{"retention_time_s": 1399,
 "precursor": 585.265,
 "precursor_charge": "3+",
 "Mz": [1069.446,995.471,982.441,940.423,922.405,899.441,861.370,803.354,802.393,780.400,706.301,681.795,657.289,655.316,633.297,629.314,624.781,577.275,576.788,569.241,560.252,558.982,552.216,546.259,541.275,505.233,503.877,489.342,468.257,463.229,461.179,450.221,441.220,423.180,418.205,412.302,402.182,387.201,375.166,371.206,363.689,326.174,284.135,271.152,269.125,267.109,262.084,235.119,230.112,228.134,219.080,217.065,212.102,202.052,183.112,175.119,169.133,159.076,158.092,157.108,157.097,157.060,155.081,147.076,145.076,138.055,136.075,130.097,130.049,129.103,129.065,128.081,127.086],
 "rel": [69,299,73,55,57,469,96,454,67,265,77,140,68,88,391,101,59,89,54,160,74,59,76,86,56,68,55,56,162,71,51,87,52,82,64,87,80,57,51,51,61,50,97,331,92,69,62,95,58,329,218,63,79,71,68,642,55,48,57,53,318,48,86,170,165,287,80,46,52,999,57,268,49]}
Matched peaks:
147.076 y(1)+
284.135 y(2)+
569.241 y(6)+
706.301 y(7)+
803.354 y(8)+
402.182 y(8)++
940.423 y(9)+
1069.446 y(10)+
633.297 y(12)++
157.097 b(2)+
228.134 b(3)+
375.166 b(4)+
129.065 y(1)-H2O+
130.049 y(1)-NH3+
267.109 y(2)-NH3+
552.216 y(6)-NH3+
624.781 y(12)-NH3++
681.795 y(13)-NH3++
129.103 a(2)+
463.229 internal-PVEH
Peptide: GVAM[Oxidation]NPVEHPHGGGNHQ, probability 0.99
Mods: oxidation on M4 | Monoisotopic mass: 1752.7750 Da | Backbone bonds with an ion: 11 of 16 | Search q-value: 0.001 | Neutral mass: 1752.773 Da | Peptide ends: one end was not made by the enzyme | Stretches of unproven order: G1-V2, P6-V7, G12-N15

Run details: The sample was sourced from Arabidopsis thaliana. 10-day-old seedlings homogenised in Co-IP buffer; 5 mg protein incubated with GFP-Trap A beads, washed, on-bead trypsin digestion with DTT reduction and iodoacetamide alkylation; LC-MS/MS on Q Exactive; Proteome Discoverer 2.4 search. Experimental condition: material: seedlings; genotype: expressing LTi6b-GFP; treatment: control bait LTi6b-GFP; time: 10 days old; extract: GFP-Trap immunoprecipitation, on-bead trypsin digest. The enzyme used for digestion was trypsin. The fragmentation method was HCD, and the measurements were made on Q Exactive.